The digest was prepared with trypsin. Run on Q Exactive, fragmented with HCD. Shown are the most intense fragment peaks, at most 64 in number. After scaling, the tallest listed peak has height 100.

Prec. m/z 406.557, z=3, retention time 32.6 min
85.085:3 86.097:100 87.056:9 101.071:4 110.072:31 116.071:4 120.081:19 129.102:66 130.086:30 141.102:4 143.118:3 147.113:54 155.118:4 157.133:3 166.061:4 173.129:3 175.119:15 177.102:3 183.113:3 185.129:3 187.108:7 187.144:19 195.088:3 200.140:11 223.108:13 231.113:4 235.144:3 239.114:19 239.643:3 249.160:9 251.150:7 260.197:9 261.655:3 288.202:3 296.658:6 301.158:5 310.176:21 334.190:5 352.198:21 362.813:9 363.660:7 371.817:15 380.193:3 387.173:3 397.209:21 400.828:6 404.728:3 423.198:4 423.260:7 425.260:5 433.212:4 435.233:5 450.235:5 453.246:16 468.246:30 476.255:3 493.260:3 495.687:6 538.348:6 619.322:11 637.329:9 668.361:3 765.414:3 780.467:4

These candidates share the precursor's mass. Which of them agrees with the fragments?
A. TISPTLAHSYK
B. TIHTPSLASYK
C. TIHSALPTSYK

TIHTPSLASYK, listed as B.

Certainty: 99%
Explained peaks:
86.097 Imm-L/I
110.072 Imm-H
129.102 y1-18
130.086 y1-17
147.113 y1
157.133 internal LA-28
185.129 internal LA
187.144 a2
239.114 internal HT
251.150 internal IH
310.176 y2
334.190 b3-18
352.198 b3
397.209 y3
423.198 internal HTPS
435.233 b4-18
450.235 y4-18
453.246 b4
468.246 y4
493.260 y9-18^2
619.322 b6-18
637.329 b6
668.361 y6
765.414 y7